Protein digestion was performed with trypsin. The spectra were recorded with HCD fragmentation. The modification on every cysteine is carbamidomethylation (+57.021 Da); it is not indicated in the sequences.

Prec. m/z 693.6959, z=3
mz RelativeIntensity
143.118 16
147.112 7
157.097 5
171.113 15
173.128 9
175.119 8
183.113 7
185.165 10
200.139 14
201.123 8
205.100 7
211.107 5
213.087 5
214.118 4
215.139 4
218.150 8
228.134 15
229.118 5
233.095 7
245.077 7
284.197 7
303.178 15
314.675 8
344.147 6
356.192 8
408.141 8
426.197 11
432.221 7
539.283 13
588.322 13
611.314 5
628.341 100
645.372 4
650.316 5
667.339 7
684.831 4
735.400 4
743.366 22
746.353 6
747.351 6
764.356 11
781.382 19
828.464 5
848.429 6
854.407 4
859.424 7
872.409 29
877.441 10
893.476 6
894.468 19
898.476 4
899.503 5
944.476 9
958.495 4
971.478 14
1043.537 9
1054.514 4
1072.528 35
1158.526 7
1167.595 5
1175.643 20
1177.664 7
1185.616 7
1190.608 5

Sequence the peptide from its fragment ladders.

In neutral form, the 3+ precursor at m/z 693.6959 has a mass of 2078.066 Da.

y ladder, starting at 19.018 for water plus a proton, read from the C-terminus:
y1 175.119: +156.101 = R
y2 303.178: +128.059 = Q
y3 432.221: +129.043 = E
y5 628.341: +196.120 = possibly P + V
y6 743.366: +115.025 = D
y7 872.409: +129.043 = E
y8 971.478: +99.069 = V
y9 1072.528: +101.050 = T
y10 1185.616: +113.088 = L/I
From: last y ion; to: whole peptide (MH+); difference: 893.46 = a gap that this step does not resolve

The b ions, taken from the N-terminus, build up from a proton (1.007):
b2 228.134: +227.127 = possibly A + R, or L/I + N, or Q + V
b3 356.192: +128.058 = Q
b? 667.339: +311.147 = a gap that this step does not resolve
b? 781.382: +114.043 = N
b? 894.468: +113.086 = L/I

So far the sequence reads [227.127]Q[311.147]NLLTVED[196.120]EQR, with masses in place of the unread parts. I and L are not distinguished.

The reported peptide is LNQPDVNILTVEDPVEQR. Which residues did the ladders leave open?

227.127: LN, 227.127 by calculation
311.147: PDV, 311.148 by calculation
196.120: PV, 196.121 by calculation
Total: 2078.064 Da calculated, 2078.066 Da from the precursor.

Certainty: 99%
Fragment matches: y1 +R (175.119) | y2 +Q (303.178) | y3 +E (432.221) | y5 +PV (628.341) | y5++ (314.675) | y6 +D (743.366) | y7 +E (872.409) | y8 +V (971.478) | y9 +T (1072.528) | y10 +L (1185.616) | b2 +LN (228.134) | b3 +Q (356.192) | b6 +PDV (667.339) | b7 +N (781.382) | b8 +I (894.468) | y5-NH3 (611.314) | y7-H2O (854.407) | y9-H2O (1054.514) | y10-H2O (1167.595) | b2-NH3 (211.107) | b6-NH3 (650.316) | b7-NH3 (764.356) | b8-NH3 (877.441) | a2 (200.139) | int(TV-CO) (173.128) | int(TV-H2O) (183.113) | int(TV) (201.123) | int(PD) (213.087) | int(VN) (214.118) | int(LT) (215.139) | int(VE) (229.118) | int(ED) (245.077) | int(VED) (344.147) | int(PDVN) (426.197) | int(PDVNI) (539.283)